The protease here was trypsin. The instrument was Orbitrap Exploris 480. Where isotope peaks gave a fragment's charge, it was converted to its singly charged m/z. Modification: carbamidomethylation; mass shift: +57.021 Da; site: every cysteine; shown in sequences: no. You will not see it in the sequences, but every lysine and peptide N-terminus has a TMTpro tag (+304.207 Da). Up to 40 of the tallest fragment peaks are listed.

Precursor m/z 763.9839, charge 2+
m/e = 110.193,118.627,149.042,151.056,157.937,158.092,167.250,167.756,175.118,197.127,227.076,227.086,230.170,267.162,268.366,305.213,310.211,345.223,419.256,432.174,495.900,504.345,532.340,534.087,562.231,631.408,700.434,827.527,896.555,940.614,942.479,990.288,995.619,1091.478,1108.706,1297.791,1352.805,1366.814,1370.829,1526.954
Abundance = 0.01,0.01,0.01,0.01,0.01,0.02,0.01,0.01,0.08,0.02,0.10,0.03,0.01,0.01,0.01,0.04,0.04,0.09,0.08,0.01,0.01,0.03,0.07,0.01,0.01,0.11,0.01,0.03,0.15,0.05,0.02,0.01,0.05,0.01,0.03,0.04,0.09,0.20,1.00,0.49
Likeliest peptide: NIVPVLIEGLR (confidence 99%)
Elemental formula: C64[13C]7H124N16[15N]2O18
Mass error: +1.0 ppm
Explained intensity: 44%
Assigned peaks:
ion	m/z
precursor	1526.954
y8	896.555
b3	631.408
y3	345.223
b1	419.256
y1	175.118
b2	532.340
y9	995.619
b6	940.614
int. IVP	310.211
whole tag	305.213
b5	827.527
a2	504.345
y10	1108.706
y1-NH3	158.092
y6	700.434